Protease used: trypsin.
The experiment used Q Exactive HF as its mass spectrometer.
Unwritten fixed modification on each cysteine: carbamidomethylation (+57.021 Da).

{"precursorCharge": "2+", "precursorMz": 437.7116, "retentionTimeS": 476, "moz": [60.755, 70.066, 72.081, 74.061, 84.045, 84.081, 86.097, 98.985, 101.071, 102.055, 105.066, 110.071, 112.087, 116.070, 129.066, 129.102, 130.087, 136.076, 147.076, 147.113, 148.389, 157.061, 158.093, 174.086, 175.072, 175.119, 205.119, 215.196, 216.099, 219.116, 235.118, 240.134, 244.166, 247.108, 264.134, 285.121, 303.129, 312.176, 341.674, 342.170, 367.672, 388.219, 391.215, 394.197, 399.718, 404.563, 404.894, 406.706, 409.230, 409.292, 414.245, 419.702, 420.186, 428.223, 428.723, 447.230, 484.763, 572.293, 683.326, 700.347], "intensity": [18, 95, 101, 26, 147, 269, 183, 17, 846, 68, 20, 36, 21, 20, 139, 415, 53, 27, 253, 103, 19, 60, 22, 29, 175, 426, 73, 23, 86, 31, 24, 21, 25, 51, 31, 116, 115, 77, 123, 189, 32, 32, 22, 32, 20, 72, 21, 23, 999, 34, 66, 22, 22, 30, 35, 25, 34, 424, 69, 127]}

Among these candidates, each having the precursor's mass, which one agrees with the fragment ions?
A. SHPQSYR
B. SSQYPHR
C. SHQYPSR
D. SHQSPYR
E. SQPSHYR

(B)
b and y ions with a match: 2 for A, 8 for B, 2 for C, 2 for D and 3 for E.

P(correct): 99%
Fragment annotation:
- 70.066: Imm-P
- 84.045: Imm-Q-NH3
- 101.071: Imm-Q
- 110.071: Imm-H
- 112.087: Imm-R-NH3
- 136.076: Imm-Y
- 147.076: a2
- 157.061: b2-H2O
- 158.093: y1-NH3
- 175.072: b2
- 175.119: y1
- 216.099: int SQ
- 235.118: int PH
- 285.121: b3-H2O
- 303.129: b3
- 312.176: y2
- 342.170: y5-NH3^2+
- 394.197: y6^2+
- 409.230: y3
- 572.293: y4
- 683.326: y5-NH3
- 700.347: y5